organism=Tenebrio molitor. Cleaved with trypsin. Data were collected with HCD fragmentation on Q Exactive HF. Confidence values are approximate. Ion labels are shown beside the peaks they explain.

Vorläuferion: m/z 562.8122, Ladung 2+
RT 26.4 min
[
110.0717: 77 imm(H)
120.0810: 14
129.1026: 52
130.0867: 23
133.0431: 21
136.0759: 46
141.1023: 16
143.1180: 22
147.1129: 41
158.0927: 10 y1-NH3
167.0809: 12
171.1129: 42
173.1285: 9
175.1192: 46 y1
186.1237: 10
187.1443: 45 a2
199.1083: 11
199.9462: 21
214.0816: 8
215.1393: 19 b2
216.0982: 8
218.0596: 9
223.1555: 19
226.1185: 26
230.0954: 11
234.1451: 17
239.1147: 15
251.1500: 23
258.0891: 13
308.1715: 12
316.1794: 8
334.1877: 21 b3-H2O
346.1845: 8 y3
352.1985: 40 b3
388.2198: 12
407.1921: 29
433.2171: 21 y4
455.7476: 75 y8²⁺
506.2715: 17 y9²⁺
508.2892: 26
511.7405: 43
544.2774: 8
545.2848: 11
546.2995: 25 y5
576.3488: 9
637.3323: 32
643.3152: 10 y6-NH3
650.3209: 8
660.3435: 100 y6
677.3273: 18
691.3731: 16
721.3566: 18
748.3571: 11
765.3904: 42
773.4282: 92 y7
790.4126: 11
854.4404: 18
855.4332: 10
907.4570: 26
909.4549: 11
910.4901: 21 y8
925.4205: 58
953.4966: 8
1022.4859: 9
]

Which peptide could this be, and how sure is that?
LTHLNLSGNR (prob. 99%)

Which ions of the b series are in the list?
b2 and b3.

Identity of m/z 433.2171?
Assignment for m/z 433.2171: y4, i.e. the last 4 residues (SGNR), charge 1+.

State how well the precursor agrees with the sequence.
That is an error of 0.0 ppm, since the calculated m/z is 562.8122.